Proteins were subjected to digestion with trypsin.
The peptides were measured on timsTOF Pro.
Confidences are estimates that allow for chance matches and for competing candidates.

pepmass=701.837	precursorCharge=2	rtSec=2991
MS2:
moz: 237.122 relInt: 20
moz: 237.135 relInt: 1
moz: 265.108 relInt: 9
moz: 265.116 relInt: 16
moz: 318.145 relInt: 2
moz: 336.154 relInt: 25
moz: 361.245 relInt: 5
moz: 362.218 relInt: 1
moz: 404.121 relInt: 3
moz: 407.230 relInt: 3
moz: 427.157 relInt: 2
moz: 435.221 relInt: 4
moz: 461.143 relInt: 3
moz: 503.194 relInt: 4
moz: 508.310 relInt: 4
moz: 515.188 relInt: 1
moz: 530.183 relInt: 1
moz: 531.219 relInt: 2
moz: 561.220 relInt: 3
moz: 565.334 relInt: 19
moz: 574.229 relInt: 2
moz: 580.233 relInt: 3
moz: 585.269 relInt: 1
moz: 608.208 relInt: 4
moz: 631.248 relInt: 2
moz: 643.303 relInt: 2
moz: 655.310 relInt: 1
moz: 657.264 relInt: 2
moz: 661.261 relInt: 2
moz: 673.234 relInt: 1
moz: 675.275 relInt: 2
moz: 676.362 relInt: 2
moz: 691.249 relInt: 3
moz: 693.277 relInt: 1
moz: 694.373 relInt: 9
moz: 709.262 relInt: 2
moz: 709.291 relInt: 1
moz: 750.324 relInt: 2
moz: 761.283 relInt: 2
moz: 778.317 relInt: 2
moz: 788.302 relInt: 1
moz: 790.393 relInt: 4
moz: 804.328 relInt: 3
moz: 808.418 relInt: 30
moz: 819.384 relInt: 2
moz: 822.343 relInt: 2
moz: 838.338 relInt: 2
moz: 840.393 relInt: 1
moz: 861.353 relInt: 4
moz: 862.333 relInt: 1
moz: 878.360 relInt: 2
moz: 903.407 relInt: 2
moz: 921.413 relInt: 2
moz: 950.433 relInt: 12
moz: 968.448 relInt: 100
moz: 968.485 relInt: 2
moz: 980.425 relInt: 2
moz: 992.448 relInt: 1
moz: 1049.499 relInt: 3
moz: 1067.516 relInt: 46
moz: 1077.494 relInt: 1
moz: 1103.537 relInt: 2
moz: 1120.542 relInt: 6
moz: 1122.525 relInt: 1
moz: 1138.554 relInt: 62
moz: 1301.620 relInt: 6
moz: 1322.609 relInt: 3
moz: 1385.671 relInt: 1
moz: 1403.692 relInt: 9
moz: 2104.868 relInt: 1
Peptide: TYAVC(cam)NEGFTLK
Estimated confidence: 99%
Modifications: carbamidomethylation on C5; Calculated monoisotopic mass: 1401.6599 Da; Explained intensity: 79%; Bonds covered: 9 of 11; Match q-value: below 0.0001; Observed mass: 1401.659 Da; Residues the ladder does not order: T10-K12
Interpreted peaks: a2 (237.122), b2 (265.116), b3-H2O (318.145), b3 (336.154), y3 (361.245), C(cam)NE internal (404.121), a4 (407.230), b4 (435.221), C(cam)NEG internal (461.143), VC(cam)NE internal (503.194), y4 (508.310), y5 (565.334), y6-H2O (676.362), y6 (694.373), b6 (709.291), y7 (808.418), b7 (838.338), y8-H2O (950.433), y8 (968.448), y9-H2O (1049.499), y9 (1067.516), y10-H2O (1120.542), y10 (1138.554), y11 (1301.620)